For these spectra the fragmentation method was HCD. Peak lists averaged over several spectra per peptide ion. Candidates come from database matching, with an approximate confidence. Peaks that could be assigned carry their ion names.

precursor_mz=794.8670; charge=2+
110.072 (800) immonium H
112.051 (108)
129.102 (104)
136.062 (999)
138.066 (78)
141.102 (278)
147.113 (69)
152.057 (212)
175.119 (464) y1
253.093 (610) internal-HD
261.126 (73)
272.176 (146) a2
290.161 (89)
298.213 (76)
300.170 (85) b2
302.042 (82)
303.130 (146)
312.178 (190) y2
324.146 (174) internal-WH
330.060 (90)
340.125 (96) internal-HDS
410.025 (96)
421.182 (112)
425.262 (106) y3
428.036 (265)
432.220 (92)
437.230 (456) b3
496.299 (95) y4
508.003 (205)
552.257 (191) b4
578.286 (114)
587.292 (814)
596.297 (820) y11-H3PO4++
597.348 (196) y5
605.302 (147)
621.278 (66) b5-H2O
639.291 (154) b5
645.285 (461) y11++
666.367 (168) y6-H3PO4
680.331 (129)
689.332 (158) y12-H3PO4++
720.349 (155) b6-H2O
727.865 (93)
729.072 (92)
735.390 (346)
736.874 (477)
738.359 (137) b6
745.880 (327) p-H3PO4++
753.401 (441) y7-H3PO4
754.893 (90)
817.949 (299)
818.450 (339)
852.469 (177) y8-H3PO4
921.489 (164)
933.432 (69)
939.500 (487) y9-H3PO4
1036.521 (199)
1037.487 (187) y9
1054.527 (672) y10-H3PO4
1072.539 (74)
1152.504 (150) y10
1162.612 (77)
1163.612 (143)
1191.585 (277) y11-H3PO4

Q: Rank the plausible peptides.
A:
1. LWHDSVSS(+79.97)TALHR - good

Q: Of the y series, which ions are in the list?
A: y1, y2, y3, y4, y5, y9, y10 and y11.

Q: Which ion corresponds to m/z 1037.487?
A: m/z 1037.487: y9, the last 9 residues (SVSSTALHR), charge 1+.